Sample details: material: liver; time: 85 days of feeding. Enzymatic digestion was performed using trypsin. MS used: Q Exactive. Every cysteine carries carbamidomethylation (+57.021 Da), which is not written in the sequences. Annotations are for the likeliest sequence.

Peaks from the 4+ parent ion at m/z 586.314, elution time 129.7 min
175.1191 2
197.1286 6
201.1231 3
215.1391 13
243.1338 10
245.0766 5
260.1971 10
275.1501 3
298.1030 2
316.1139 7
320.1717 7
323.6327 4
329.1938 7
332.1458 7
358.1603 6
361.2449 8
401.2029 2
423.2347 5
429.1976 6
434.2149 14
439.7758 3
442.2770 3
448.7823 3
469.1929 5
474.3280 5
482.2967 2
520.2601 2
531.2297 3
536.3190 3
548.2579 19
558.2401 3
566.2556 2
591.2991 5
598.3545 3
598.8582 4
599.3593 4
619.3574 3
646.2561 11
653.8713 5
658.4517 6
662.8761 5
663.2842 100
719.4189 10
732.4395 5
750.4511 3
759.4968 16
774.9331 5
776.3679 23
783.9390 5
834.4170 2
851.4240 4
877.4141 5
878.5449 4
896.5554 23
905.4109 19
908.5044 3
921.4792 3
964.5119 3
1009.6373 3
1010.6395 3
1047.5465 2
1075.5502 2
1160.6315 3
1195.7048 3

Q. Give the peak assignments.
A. {"y2 +LK": 260.1971, "y3 +T": 361.2449, "y4 +L": 474.3280, "y6 +AI": 658.4517, "y7 +T": 759.4968, "y8 +H": 896.5554, "y8++": 448.7823, "y9 +I": 1009.6373, "y11 +DA": 1195.7048, "y11++": 598.3545, "y12++ +E": 662.8761, "y13++ +L": 719.4189, "y14++ +E": 783.9390, "b2 +RY": 320.1717, "b3 +N": 434.2149, "b4 +N": 548.2579, "b5 +D": 663.2842, "b5++": 332.1458, "b6 +L": 776.3679, "b7 +E": 905.4109, "y8-H2O": 878.5449, "y8-H2O++": 439.7758, "y12-H2O++": 653.8713, "y14-H2O++": 774.9331, "b4-NH3": 531.2297, "b5-NH3": 646.2561, "b5-NH3++": 323.6327, "a4": 520.2601, "a7": 877.4141, "internal LT-H2O": 197.1286, "internal LT": 215.1391, "internal LE": 243.1338, "internal ED": 245.0766, "internal EDA-H2O": 298.1030, "internal EDA": 316.1139, "internal DLE": 358.1603, "internal AIHT": 423.2347, "internal LEDA": 429.1976, "y11++ isotope": 598.8582, "y11++ 2nd isotope": 599.3593, "y9 isotope": 1010.6395}

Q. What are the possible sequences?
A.
* RYNNDLELEDAIHTAILTLK, 99%

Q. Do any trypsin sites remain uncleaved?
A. Missed cleavage count: 1; located after R1.

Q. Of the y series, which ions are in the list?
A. y2, y3, y4, y6, y7, y8, y9, y11, y12, y13 and y14.

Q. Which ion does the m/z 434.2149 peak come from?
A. It is b3 at m/z 434.2149: the first 3 residues (RYN), charge 1+.

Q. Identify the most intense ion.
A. That peak, m/z 663.2842, is b5: the first 5 residues (RYNND), charge 1+.